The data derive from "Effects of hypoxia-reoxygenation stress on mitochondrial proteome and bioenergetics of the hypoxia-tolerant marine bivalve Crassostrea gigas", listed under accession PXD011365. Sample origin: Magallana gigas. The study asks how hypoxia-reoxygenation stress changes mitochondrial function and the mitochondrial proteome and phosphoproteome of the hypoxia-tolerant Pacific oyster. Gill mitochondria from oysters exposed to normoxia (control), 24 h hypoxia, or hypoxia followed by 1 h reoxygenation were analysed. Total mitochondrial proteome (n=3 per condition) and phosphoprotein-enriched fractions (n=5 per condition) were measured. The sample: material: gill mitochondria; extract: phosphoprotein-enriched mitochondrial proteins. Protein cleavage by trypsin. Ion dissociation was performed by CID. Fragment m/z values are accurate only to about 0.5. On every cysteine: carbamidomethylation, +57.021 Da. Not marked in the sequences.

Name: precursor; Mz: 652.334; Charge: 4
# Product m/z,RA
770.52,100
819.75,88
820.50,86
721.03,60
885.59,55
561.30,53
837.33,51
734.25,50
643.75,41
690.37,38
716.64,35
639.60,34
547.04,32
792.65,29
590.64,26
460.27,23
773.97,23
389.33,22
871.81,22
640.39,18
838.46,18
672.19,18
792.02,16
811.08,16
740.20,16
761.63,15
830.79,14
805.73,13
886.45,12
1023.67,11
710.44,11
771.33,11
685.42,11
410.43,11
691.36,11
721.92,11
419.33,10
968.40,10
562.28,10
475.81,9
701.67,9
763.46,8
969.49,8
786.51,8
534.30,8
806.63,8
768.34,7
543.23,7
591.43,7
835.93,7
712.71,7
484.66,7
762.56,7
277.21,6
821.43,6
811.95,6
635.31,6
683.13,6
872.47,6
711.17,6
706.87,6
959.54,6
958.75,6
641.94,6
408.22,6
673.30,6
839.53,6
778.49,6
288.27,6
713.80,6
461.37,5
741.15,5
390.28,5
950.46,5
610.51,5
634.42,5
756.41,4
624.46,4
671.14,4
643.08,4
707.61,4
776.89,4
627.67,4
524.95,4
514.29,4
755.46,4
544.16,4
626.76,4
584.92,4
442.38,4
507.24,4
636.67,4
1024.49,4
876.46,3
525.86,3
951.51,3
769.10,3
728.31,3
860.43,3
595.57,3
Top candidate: VDANADDQIAKDLAVVMFETATLR - very strong
Elemental formula: C112H184N30O39S | Explained intensity: 42% | Bond coverage: 10 of 23 | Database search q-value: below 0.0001 | Taxon: Magallana gigas | Order not shown by the fragments: V1-L13, L23-R24
Explained peaks: y2 = 288.27; y3 = 389.33; y3 M+1 = 390.28; y7^2 = 419.33; y4 = 460.27; y4 M+1 = 461.37; y5 = 561.30; y5 M+1 = 562.28; b13^2 = 685.42; y6 = 690.37; y6 M+1 = 691.36; b14^2 = 721.03; b15^2 = 770.52; b16-H2O^2 = 811.08; b16^2 = 819.75; y7 = 837.33; y7 M+1 = 838.46; b17^2 = 885.59; y8 = 968.40; y8 M+1 = 969.49; b19^2 = 1023.67